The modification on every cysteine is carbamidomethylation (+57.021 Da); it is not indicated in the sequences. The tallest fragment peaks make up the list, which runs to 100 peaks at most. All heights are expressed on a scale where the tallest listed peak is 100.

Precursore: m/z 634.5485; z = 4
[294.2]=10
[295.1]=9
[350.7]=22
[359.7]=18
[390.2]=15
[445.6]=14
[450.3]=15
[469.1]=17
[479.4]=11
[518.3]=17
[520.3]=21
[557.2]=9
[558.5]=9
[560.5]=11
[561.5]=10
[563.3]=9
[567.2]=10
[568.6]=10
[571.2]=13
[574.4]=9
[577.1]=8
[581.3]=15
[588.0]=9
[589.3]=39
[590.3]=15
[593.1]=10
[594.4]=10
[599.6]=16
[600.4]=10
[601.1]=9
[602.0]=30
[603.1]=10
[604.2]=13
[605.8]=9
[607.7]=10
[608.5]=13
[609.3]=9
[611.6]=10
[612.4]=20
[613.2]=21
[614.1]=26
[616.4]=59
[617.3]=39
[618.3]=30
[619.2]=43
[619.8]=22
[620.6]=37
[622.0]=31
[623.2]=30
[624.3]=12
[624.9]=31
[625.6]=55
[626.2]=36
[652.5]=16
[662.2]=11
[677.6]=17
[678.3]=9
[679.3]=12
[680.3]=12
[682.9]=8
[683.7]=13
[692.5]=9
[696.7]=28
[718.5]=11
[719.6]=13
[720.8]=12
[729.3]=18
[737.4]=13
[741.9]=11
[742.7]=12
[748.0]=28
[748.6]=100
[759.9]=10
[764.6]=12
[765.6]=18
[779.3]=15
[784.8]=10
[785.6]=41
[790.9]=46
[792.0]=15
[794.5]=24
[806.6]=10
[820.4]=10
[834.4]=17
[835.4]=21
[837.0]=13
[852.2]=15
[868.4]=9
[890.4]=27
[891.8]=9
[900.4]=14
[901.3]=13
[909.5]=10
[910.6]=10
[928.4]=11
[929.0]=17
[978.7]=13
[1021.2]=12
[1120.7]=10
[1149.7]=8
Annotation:
y3	390.2
y4	518.3
y5	589.3
y6	718.5
y8	890.4
y11++	620.6
y13++	741.9
y15++	834.4
y17++	928.4
y22+++	790.9
b4	450.3
b5	581.3
b7	737.4
b8	868.4
b13++	692.5
b17++	909.5
y5 M+1	590.3
Peptide candidates:
- [Formyl]-HQGVMVGMGQKDSYVGDEAQSKR 80%
Precursor neutral mass: 2534.165 Da

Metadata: Material from Homo sapiens was analysed. Sample conditions: material: cells; genotype: Flag-p62 K264Q (acetylation-mimic) expression; treatment: pull-down bait Flag-p62-K264Q; extract: Flag-M2 affinity purification. Proteins were cut into peptides with trypsin. The spectra come from LTQ Orbitrap Elite, and fragmentation was by CID. Low-resolution MS/MS; allow 0.5 m/z on fragment masses.